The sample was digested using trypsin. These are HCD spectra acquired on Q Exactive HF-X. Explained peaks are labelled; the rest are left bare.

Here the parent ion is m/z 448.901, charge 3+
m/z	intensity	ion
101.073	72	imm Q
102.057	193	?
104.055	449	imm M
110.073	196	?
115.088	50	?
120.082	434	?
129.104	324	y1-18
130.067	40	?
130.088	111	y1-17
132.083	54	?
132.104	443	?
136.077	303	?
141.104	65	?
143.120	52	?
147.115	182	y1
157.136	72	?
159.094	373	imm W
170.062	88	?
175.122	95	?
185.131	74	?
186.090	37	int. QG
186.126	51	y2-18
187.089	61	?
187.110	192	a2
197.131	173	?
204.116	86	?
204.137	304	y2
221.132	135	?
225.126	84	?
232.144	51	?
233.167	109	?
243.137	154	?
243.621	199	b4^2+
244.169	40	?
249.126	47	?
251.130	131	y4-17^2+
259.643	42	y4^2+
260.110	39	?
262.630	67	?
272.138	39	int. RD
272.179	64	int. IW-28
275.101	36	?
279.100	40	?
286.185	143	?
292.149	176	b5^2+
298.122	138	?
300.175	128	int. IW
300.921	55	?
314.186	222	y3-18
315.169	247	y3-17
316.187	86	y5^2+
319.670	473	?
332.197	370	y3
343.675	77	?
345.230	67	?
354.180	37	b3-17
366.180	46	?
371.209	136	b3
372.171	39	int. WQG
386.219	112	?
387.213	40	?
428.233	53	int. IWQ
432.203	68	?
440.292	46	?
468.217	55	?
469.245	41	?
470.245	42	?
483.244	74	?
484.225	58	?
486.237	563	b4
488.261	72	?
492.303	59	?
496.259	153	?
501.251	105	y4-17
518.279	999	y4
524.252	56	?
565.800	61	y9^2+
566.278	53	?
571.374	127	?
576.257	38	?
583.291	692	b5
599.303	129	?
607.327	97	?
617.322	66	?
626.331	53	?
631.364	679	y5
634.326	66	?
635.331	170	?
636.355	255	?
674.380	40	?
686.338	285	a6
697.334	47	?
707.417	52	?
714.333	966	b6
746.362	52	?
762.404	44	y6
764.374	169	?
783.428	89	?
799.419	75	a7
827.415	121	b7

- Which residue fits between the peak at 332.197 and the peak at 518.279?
  The difference is 186.082, which corresponds to tryptophan (W), residue mass 186.079.

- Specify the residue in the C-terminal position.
  K, lysine.

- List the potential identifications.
  DVRDPMIWQGK
Probability: 99%
Competing matches: nothing close

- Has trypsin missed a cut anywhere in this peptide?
  Yes; the enzyme missed 1, after R3.